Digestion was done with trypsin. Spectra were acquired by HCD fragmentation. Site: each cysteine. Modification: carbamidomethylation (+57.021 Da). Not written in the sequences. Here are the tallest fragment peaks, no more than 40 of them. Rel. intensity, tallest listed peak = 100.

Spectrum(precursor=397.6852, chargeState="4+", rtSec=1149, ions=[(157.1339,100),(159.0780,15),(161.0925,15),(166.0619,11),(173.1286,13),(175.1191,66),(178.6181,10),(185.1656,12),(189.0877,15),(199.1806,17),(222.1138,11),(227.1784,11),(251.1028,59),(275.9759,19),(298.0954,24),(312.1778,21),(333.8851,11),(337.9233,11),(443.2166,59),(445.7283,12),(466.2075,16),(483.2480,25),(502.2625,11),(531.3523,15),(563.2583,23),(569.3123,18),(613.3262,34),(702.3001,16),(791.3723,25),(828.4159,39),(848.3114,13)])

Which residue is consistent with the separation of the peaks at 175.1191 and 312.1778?
A gap of 137.0587 fits histidine (H), residue mass 137.0589.

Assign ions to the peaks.
157.1339 a2
175.1191 y1
222.1138 y3^2
298.0954 internal CH
312.1778 y2
443.2166 y3
483.2480 y8^2
563.2583 y9^2
613.3262 y5
702.3001 y11^2
828.4159 y7

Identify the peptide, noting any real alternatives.
* ALDYCHSQGIMHR [0.99]

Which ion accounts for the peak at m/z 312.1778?
The annotation at m/z 312.1778 is y2, which stands for the last 2 residues (HR), charge 1+.

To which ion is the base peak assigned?
m/z: 157.1339 | Ion: a2 | Description: the first 2 residues (AL), charge 1+, minus CO